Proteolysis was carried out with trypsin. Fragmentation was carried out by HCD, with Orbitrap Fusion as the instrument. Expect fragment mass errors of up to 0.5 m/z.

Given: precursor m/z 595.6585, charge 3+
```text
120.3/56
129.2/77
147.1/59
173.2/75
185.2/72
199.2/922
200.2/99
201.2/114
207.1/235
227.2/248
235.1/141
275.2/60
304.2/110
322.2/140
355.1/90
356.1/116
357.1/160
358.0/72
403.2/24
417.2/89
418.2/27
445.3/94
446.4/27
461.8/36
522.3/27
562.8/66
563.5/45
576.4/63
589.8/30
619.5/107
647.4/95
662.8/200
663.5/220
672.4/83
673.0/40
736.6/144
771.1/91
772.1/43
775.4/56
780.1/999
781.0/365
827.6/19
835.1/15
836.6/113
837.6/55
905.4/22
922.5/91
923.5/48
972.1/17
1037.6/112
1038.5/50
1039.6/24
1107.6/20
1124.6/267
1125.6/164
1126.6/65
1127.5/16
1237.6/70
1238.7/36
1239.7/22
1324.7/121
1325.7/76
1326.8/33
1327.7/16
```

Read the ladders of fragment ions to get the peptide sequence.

Precursor m/z 595.6585 at 3+ works out to 1783.954 Da neutral mass.

With water plus a proton (19.018) as the starting point, the y ladder from the C-terminus reads:
y1 147.1: +128.1 = K/Q
y2 275.2: +128.1 = K/Q
y4 445.3: +170.1 = maybe A + V, or G + L/I; order not shown
y5 576.4: +131.1 = M
y6 647.4: +71.0 = A
y7 775.4: +128.0 = K/Q
y8 922.5: +147.1 = F
y9 1037.6: +115.1 = D
y10 1124.6: +87.0 = S
y11 1237.6: +113.0 = L/I
y12 1324.7: +87.1 = S
Going from the last y ion to the whole peptide (MH+): 460.3 = a stretch that the mass alone does not identify

These steps get as far as [gap 460.3]SLSDF(K/Q)AM[gap 170.1](K/Q)(K/Q), leaving the gaps open. I and L are not distinguished.

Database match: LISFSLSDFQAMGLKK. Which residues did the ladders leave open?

460.3 = LISF (calculated 460.269)
170.1 = GL (calculated 170.106)
Calculated mass 1783.954 Da; observed 1783.954 Da.

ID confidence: confident
Peak assignments:
* 147.1 = y1
* 275.2 = y2
* 445.3 = y4
* 576.4 = y5
* 647.4 = y6
* 775.4 = y7
* 922.5 = y8
* 461.8 = y8^2+
* 1037.6 = y9
* 1124.6 = y10
* 562.8 = y10^2+
* 1237.6 = y11
* 619.5 = y11^2+
* 1324.7 = y12
* 662.8 = y12^2+
* 736.6 = y13^2+
* 780.1 = y14^2+
* 836.6 = y15^2+
* 227.2 = b2
* 1107.6 = y10-NH3
* 771.1 = y14-H2O^2+
* 199.2 = a2
* 589.8 = precursor-H2O^3+
* 446.4 = y4 isotope
* 923.5 = y8 isotope
* 1038.5 = y9 isotope
* 1125.6 = y10 isotope
* 1238.7 = y11 isotope
* 1325.7 = y12 isotope